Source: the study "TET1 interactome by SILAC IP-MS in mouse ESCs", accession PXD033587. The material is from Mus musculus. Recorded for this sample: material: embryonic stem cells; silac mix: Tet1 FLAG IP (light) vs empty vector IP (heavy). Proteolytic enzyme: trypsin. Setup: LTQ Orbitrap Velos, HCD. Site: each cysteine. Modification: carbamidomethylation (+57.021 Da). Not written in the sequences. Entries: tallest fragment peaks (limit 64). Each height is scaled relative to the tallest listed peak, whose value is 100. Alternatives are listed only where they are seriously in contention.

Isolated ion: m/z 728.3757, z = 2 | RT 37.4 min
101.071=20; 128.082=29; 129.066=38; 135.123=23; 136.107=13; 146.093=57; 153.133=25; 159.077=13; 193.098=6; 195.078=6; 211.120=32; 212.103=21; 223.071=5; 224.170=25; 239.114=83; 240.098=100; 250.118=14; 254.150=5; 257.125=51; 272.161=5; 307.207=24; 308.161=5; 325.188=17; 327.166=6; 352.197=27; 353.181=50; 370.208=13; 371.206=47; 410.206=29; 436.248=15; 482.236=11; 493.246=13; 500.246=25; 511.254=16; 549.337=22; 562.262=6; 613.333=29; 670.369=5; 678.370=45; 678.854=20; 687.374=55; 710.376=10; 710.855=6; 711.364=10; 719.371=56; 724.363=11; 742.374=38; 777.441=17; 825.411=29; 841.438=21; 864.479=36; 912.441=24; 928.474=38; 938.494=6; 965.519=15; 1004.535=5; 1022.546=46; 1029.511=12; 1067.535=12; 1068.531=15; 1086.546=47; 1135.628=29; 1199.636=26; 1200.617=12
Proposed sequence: QQLGTSVELEM(+15.99)AK(+6.02)
How sure: very high
Close rivals: none close
Formula: C54[13C]6H104N16O23S
Calculated monoisotopic mass: 1454.7382 Da
Error: -0.9 ppm
Explained intensity: 72%
Bond coverage: 11 of 12
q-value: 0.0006
Residues the ladder does not order: none
Fragment matches:
  101.071 a1
  135.123 y1-H2O
  136.107 y1-NH3
  153.133 y1
  159.077 int GT
  224.170 y2
  239.114 b2-H2O
  240.098 b2-NH3
  254.150 int LGT-H2O
  257.125 b2
  272.161 int LGT
  307.207 y3-CH4SO
  352.197 b3-H2O
  353.181 b3-NH3
  370.208 b3
  371.206 y3
  410.206 b4-NH3
  436.248 y4-CH4SO
  482.236 y4-H2O
  500.246 y4
  511.254 b5-NH3
  549.337 y5-CH4SO
  613.333 y5
  719.371 precursor-H2O^2
  724.363 y6-H2O
  742.374 y6
  777.441 y7-CH4SO
  825.411 b8-H2O
  841.438 y7
  864.479 y8-CH4SO
  928.474 y8
  938.494 b9-H2O
  965.519 y9-CH4SO
  1022.546 y10-CH4SO
  1029.511 y9
  1067.535 b10-H2O
  1068.531 b10-NH3
  1086.546 y10
  1135.628 y11-CH4SO
  1199.636 y11